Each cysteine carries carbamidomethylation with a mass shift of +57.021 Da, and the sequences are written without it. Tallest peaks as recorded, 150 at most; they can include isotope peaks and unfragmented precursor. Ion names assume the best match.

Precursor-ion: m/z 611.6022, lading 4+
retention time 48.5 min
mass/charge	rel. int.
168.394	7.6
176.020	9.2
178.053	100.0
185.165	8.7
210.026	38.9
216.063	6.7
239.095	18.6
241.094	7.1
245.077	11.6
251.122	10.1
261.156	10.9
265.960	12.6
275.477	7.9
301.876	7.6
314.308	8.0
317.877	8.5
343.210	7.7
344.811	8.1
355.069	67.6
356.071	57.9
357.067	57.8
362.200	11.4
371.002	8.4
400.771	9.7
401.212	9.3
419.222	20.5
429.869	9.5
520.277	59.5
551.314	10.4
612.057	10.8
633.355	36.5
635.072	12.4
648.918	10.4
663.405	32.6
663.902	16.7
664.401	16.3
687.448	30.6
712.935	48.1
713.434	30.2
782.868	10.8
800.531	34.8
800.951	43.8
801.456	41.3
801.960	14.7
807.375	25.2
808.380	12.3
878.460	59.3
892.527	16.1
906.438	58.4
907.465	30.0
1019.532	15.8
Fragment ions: 261.156 = y3; 362.200 = y4; 419.222 = y5; 520.277 = y6; 633.355 = y7; 663.405 = y13^2; 712.935 = y14^2; 807.375 = b7; 906.438 = b8; 1019.532 = b9; 800.951 = b14^2; 401.212 = y5-H2O; 251.122 = a2; 663.902 = y13^2 13C; 664.401 = y13^2 13C2; 713.434 = y14^2 13C; 801.456 = b14^2 13C; 801.960 = b14^2 13C2; 808.380 = b7 13C
Best candidate: MFLRGDSVIVVLRNPLITGTGGK [probable, 90%]
Modifications: none | Elemental formula: C109H187N31O30S | Theoretical neutral mass: 2442.3781 Da | Mass error: +0.7 ppm | Bonds covered: 10 of 22 | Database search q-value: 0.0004 | From protein: Small nuclear ribonucleoprotein Sm D2 (SMD2, B9EP67) | Location: 99-121 | Neutral mass: 2442.380 Da

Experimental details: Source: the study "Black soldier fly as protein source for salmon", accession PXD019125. Species: Salmo salar. Sample details: material: skin mucus; time: 7 weeks of feeding. Proteins were proteolysed with trypsin. The peptide ions were fragmented by HCD; the mass spectrometer was Q Exactive.